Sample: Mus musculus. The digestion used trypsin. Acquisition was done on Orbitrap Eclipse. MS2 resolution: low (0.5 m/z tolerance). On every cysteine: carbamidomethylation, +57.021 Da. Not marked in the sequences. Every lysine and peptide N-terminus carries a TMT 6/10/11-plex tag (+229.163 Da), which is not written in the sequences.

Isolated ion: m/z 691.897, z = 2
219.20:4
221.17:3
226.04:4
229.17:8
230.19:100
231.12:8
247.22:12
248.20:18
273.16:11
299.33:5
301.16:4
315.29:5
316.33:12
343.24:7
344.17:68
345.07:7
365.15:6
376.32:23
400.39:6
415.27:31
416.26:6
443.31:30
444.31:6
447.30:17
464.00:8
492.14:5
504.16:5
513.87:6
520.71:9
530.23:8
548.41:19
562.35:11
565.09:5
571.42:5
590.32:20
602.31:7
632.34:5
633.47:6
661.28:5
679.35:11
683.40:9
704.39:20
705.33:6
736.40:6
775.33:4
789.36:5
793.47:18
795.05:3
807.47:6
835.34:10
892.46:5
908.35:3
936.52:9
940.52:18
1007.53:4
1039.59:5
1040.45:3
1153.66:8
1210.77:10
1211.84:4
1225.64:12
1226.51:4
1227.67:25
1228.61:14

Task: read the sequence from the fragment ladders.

Since the precursor at m/z 691.897 has charge 2+, its neutral mass is 1381.779 Da.

y series read C-terminus first; origin at water plus a proton (19.018):
y1 376.32: +357.30 = K(+229.16)
y2 447.30: +70.98 = A
y3 548.41: +101.11 = T
y4 679.35: +130.94 = M
y5 793.47: +114.12 = N
y6 940.52: +147.05 = F
y7 1039.59: +99.07 = V
Delta mass, final y ion to intact peptide (MH+): 343.20 = N with the terminal +229.16

b series, read from the N-terminus, starting from a proton (1.007):
b1 344.17: +343.16 = N with the terminal +229.16
b2 443.31: +99.14 = V
b3 590.32: +147.01 = F
b4 704.39: +114.07 = N
b5 835.34: +130.95 = M
b6 936.52: +101.18 = T
b7 1007.53: +71.01 = A
Step from the final b ion to the whole peptide (MH+ - H2O): 357.25 = K(+229.16)

The sequence assigned to this spectrum is NVFNMTAK, and its computed mass is 1381.779 Da.

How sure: confident
Peak labels: 376.32: y1, 447.30: y2, 548.41: y3, 679.35: y4, 793.47: y5, 940.52: y6, 1039.59: y7, 344.17: b1, 443.31: b2, 590.32: b3, 704.39: b4, 835.34: b5, 936.52: b6, 1007.53: b7, 316.33: a1, 415.27: a2, 562.35: a3, 807.47: a5, 444.31: b2 M+1, 705.33: b4 M+1, 1040.45: y7 M+1